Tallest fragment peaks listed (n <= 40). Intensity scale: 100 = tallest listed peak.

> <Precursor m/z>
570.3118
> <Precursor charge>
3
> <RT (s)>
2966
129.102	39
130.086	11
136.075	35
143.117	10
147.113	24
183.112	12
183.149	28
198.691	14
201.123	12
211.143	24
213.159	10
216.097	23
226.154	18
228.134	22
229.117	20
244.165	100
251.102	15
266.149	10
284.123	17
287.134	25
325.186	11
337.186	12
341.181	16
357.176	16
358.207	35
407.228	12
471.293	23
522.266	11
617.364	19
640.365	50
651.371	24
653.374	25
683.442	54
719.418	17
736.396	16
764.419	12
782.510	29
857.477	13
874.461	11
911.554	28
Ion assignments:
ion	m/z
y1 +K	147.113
y2 +P	244.165
y3 +Y	407.228
y5 +PI	617.364
y7 +QE	874.461
b2 +TN	216.097
b3 +A	287.134
b8	736.396
y1-H2O	129.102
y1-NH3	130.086
y2-H2O	226.154
int. PPA	266.149
int. PPAA	337.186
imm. Y	136.075
Suggested sequence: TNAIPPAAVQEPIYPK (near certain, 99%)
Chemical formula: C79H125N19O23
Calculated mass: 1707.9196 Da
Mass error: -3.5 ppm
Intensity explained: 39%
Cleavages seen: 8 of 15
Neutral mass: 1707.914 Da
Probably co-isolated: GAVEVIVLNPK (2+), giving b3 228.134, b4 357.176, y3 358.207, y4 471.293, y6 683.442, y7 782.510, y8 911.554

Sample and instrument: Sampled organism(s): Schistosoma mansoni. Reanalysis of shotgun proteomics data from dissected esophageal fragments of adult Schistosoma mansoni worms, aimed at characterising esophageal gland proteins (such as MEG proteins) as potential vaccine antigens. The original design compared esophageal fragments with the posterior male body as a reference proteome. Sample conditions: material: esophageal fragment of adult worm; time: adult, 45 days after mouse infection. Protease used: trypsin. Acquisition instrument: Q Exactive HF.